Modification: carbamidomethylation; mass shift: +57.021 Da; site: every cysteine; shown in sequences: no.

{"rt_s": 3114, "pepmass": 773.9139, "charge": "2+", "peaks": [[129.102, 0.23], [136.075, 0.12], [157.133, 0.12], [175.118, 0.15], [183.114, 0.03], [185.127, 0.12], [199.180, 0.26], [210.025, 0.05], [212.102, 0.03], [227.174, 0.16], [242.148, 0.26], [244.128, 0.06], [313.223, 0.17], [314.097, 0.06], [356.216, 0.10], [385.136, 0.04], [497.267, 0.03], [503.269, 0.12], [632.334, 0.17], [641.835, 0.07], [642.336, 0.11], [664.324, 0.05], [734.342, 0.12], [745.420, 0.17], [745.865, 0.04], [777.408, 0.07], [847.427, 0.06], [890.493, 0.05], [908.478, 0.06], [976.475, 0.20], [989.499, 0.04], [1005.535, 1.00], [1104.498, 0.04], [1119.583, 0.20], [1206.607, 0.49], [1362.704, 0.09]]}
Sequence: LAGVSNPYLSQIER (almost certain)
PTMs: none; Chemical formula: C68H111N19O22; Calculated monoisotopic mass: 1545.8151 Da; Error: -1.2 ppm; Intensity explained: 61%; Bonds covered: 9 of 13; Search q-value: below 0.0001; Taxon: Amycolatopsis mediterranei; Neutral mass: 1545.813 Da; Stretches of unproven order: L1-A2, S10-E13
Ion assignments: 175.12 y1, 632.33 y5, 745.42 y6, 908.48 y7, 1005.54 y8, 503.27 y8²⁺, 1119.58 y9, 1206.61 y10, 1362.70 y12, 185.13 b2, 242.15 b3, 157.13 a2, 212.10 int. NP, 244.13 int. GVS, 136.08 imm. Y

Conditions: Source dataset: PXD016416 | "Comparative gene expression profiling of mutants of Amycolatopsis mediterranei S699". The sample was prepared from Amycolatopsis mediterranei S699. Sample details: material: cells. Proteolysis: trypsin. Instrument: Q Exactive.